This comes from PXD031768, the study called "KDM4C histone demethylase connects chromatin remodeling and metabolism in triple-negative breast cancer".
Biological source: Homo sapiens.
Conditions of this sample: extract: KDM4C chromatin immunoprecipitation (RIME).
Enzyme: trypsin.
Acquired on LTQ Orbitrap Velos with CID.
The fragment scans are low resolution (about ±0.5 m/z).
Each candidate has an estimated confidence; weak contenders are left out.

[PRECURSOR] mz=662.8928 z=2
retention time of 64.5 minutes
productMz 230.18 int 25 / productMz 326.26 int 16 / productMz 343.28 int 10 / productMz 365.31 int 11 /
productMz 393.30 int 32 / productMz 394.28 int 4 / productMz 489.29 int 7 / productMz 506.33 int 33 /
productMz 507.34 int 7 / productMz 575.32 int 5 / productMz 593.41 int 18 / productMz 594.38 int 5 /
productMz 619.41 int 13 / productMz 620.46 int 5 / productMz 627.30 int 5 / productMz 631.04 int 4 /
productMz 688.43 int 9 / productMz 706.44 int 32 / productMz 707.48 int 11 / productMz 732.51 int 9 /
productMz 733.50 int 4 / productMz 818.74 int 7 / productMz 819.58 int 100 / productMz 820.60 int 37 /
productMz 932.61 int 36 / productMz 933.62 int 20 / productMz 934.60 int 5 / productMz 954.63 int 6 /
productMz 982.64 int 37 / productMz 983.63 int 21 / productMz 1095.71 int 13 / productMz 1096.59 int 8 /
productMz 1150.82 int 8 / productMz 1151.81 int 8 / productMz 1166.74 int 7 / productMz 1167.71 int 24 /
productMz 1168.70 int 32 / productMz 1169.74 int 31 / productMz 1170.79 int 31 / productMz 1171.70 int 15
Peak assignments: y7 = 819.58; y7 isotope = 820.60; b6 = 982.64; y8 = 932.61; y4 or b2 = 506.33; b1 = 393.30; b4 = 706.44; b6 isotope = 983.63; y8 isotope = 933.62; b3 = 593.41; y3-NH3 = 326.26; y5 = 619.41; a1 = 365.31; b4 isotope = 707.48; y3 = 343.28; y6 = 732.51; b4-H2O = 688.43; b8 = 1150.82; y4-NH3 = 489.29; a6 = 954.63; b3-H2O = 575.32; y5 isotope = 620.46; b3 isotope = 594.38; y6 isotope = 733.50; b1 isotope = 394.28
Sequences that fit:
1) [TMT6plex]-YLSLLYPAR - 99%
Modified residues: a TMT 6/10/11-plex tag on the N-terminus; Theoretical neutral mass: 1323.7754 Da; Precursor mass error: -3.3 ppm; Backbone bonds with an ion: 6 of 8; From protein: Protein mono-ADP-ribosyltransferase PARP4 (PARP4, Q9UKK3); Location: 959-967; Protein's organism: Homo sapiens